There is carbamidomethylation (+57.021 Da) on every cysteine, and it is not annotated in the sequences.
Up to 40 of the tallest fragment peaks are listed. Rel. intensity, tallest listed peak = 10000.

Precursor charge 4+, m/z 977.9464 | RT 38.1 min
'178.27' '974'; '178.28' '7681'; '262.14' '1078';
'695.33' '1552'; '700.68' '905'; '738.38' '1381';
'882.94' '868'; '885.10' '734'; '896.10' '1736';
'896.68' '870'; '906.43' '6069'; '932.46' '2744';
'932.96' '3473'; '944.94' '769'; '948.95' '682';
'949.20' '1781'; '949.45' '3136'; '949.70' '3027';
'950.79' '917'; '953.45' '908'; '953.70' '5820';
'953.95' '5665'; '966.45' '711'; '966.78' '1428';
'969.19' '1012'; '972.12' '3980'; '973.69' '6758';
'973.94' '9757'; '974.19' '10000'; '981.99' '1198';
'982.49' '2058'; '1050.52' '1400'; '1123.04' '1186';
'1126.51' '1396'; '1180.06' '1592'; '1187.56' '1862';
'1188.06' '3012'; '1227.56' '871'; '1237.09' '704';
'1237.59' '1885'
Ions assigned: y2 at 262.14, y6 at 695.33, y13++ at 738.38, y17++ at 932.46, y18++ at 981.99, y19++ at 1050.52, y19+++ at 700.68, b10-H3PO4 at 1126.51, p-H3PO4++++ at 953.45, p-NH3++++ at 973.69, y17++ iso1 at 932.96, p-NH3++++ iso1 at 973.94, p-NH3++++ iso2 at 974.19, y18++ iso1 at 982.49
Best match: ETGQDLERQS[Phospho]PMVEEHVTSAEERPIVADSFAQDK (weak) / ET[Phospho]GQDLERQSPMVEEHVTSAEERPIVADSFAQDK (very weak)
These differ only in where the modification sits.
Measured neutral mass: 3907.756 Da

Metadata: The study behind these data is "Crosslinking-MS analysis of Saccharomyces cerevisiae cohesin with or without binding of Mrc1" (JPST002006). The sample material stems from Saccharomyces cerevisiae. Sample details: material: purified proteins (cohesin, Tof1-Csm3, Chl1); treatment: with Mrc1; extract: size exclusion chromatography crosslink enrichment; fraction: SEC fraction 7. Digested with trypsin. Analysis was carried out on Orbitrap Fusion Lumos.